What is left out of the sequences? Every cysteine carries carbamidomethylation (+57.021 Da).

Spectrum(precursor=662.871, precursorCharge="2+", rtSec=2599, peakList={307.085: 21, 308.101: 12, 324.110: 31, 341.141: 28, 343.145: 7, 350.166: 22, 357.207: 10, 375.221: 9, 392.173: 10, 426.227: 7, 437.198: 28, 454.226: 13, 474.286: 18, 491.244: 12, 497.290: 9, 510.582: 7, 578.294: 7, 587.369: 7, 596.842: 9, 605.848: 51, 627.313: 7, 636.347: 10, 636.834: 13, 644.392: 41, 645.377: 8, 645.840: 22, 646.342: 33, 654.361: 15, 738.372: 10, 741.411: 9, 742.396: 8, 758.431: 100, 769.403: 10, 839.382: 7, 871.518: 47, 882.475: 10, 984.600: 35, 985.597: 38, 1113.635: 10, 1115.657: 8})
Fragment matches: 375.221 y3, 474.286 y4, 587.369 y5, 644.392 y6, 758.431 y7, 871.518 y8, 984.600 y9, 1113.635 y10, 605.848 y11 2+, 341.141 b3, 454.226 b4, 738.372 b7, 357.207 y3-H2O, 741.411 y7-NH3, 596.842 y11-H2O 2+, 324.110 b3-NH3, 437.198 b4-NH3, 426.227 a4, 654.361 precursor-NH3 2+, 985.597 y9 M+1
Interpretation: NPELINGIVEVK
Probability correct: 0.99
Formula: C59H101N15O19 | Calculated monoisotopic mass: 1323.7398 Da | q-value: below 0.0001 | Observed mass: 1323.727 Da | Stretches of unproven order: E10-K12

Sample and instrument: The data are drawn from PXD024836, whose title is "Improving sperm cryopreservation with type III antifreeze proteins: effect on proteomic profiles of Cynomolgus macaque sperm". The digest was prepared with trypsin. Instrument of acquisition: timsTOF Pro.